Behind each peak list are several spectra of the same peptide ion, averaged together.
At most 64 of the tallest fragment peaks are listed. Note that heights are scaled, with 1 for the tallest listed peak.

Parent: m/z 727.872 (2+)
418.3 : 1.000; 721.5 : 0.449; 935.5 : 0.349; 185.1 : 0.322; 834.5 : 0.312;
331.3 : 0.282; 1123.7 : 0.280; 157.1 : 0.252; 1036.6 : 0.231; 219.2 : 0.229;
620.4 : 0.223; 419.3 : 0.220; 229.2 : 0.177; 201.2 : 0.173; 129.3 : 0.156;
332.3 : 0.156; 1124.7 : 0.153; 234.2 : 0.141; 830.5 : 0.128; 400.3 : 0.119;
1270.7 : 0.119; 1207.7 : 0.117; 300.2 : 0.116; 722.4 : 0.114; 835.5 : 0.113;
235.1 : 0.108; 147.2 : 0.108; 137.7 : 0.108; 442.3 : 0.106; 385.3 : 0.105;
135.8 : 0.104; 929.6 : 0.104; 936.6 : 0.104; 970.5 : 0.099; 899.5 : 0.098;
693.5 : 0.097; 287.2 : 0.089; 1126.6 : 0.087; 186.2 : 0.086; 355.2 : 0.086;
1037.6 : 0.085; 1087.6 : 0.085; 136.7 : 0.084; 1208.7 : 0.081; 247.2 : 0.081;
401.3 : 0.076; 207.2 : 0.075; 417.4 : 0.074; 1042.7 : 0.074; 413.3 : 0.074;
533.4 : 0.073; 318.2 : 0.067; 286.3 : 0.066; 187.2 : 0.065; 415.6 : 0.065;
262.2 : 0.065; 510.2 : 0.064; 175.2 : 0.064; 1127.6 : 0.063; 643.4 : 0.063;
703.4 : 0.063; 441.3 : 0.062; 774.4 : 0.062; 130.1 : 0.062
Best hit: LAFSTTLTSDPSSK 99%
Chemical formula: C63H103N15O24 | Calculated monoisotopic mass: 1453.7300 Da | Share of listed intensity explained: 53% | Bonds covered: 11 of 13 | Residues the ladder does not order: L1-A2, P11-S12
Peak labels: {"147.2": "y1", "157.1": "a2", "185.1": "b2", "234.2": "y2", "400.3": "y4-H2O", "418.3": "y4", "419.3": "b4", "533.4": "y5", "620.4": "y6", "703.4": "y7-H2O", "721.5": "y7", "722.4": "y7 M+1", "834.5": "y8", "835.5": "b8", "935.5": "y9", "936.6": "y9 M+1", "1036.6": "y10", "1037.6": "b10", "1123.7": "y11", "1124.7": "y11 M+1", "1270.7": "y12"}

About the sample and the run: Origin (species): Zea mays. The method of fragmentation was HCD. Expect fragment mass errors of up to 0.5 m/z.